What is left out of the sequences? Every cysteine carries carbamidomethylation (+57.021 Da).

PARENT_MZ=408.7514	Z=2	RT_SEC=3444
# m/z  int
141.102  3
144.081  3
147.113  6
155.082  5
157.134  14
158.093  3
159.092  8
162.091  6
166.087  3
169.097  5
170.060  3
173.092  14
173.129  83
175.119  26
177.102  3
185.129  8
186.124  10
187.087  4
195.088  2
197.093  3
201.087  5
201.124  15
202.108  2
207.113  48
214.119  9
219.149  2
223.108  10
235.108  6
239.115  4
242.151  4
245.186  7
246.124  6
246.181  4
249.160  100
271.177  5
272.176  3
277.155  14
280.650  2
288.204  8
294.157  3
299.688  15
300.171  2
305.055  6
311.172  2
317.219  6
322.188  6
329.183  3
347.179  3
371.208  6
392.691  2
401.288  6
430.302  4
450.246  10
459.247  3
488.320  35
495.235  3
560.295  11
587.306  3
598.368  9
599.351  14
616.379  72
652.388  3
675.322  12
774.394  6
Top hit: SLQSILR, probability 99%
Chemical formula: C35H65N11O11
Theoretical neutral mass: 815.4865 Da
Precursor mass error: +2.1 ppm
Cleavages seen: 5 of 6
Species: Mus musculus
Stretches of unproven order: S1-L2
Explained peaks:
y1 +R: 175.119
y2 +L: 288.204
y3 +I: 401.288
y4 +S: 488.320
y5 +Q: 616.379
b2 +SL: 201.124
b3 +Q: 329.183
y1-NH3: 158.093
y2-NH3: 271.177
y5-H2O: 598.368
y5-NH3: 599.351
y5-H2O(2+): 299.688
b3-H2O: 311.172
a2: 173.129
internal LQ: 242.151

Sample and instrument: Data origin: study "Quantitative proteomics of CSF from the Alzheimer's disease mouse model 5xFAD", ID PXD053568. organism=Mus musculus. Sample conditions: material: cerebrospinal fluid. The digest was prepared with trypsin. Instrument: Q Exactive HF (fragmentation by HCD).